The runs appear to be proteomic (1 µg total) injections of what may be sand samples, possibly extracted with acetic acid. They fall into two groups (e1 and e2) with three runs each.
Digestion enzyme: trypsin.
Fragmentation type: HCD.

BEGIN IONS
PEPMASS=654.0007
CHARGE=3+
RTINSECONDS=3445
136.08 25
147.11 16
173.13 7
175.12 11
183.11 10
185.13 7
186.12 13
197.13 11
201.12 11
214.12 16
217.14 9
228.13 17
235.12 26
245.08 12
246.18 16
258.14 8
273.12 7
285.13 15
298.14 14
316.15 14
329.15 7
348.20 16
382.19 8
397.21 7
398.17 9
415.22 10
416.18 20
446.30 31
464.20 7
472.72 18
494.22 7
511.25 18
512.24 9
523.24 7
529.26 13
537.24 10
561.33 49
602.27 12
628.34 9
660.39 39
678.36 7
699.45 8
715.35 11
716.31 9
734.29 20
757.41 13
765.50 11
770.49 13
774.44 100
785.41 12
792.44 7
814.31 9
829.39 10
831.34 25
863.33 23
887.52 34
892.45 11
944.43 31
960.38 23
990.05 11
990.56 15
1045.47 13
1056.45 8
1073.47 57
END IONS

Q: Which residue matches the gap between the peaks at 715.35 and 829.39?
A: It works out to 114.04, which fits asparagine (N) (residue mass 114.04).

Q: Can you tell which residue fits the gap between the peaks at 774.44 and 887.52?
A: The gap is 113.08, which matches leucine or isoleucine (L/I), residue mass 113.08.

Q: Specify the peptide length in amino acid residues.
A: Peptide length = 17 residues.

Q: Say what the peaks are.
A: {"y(7)": 774.44, "b(9)": 1073.47, "y(5)": 561.33, "y(6)": 660.39, "y(8)": 887.52, "y(4)": 446.30, "b(8)": 944.43, "internal-PH": 235.12, "imm. Y": 136.08, "internal-NVDS": 416.18, "b(8)^2": 472.72, "internal-IN": 228.13, "internal-NV": 214.12, "y(1)": 147.11, "y(2)": 246.18, "b(3)": 348.20, "internal-HF": 285.13, "internal-DSL-H2O": 298.14, "internal-DSL": 316.15, "y(7)-NH3": 757.41, "a(9)": 1045.47, "internal-NV-CO": 186.12, "internal-DE": 245.08, "internal-PHFGY": 602.27, "internal-SL": 201.12, "b(6)": 715.35, "internal-SL-H2O": 183.11, "b(7)": 829.39, "b(9)^2": 537.24, "internal-PHFGYN": 716.31, "internal-PHF": 382.19, "b(9)-NH3": 1056.45, "internal-NVD": 329.15, "b(8)-NH3^2": 464.20, "internal-SL-CO": 173.13}

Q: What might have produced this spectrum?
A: IPHFGYNDEINVDSLVK, probability 99%

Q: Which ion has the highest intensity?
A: mz=774.44; ion=y(7); description=the last 7 residues (NVDSLVK), charge 1+